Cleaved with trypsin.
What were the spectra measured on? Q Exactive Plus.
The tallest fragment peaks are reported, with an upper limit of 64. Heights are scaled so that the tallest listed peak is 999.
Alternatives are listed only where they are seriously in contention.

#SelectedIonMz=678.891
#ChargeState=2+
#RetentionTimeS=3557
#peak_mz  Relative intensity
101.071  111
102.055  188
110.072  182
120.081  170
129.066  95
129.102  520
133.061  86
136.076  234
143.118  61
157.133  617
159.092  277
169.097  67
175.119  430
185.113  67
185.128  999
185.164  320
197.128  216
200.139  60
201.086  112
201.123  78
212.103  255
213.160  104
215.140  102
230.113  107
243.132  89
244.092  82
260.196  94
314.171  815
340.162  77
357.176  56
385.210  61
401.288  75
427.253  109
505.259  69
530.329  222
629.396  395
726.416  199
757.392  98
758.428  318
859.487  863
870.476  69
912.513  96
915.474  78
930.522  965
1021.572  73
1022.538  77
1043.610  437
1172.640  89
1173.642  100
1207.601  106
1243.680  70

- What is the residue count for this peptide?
  12 residues in total.

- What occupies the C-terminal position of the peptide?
  Residue: arginine (R).

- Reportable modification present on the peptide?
  No.

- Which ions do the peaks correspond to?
  y1 175.12 | y3 401.29 | y4 530.33 | y5 629.40 | y7 859.49 | y8 930.52 | y9 1043.61 | y10 1172.64 | y11 1243.68 | b2 185.13 | b3 314.17 | b4 427.25 | y8-H2O 912.51 | a2 157.13 | int AE 201.09 | int EL-CO 215.14 | int EL 243.13 | int AELA 385.21 | imm(E) 102.06 | y10 iso1 1173.64

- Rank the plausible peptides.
  LAELATEVELLR, probability 99%

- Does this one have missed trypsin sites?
  No.

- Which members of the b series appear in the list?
  b2, b3 and b4.

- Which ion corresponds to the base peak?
  The peak at m/z 185.128 comes from b2, that is, the first 2 residues (LA), charge 1+.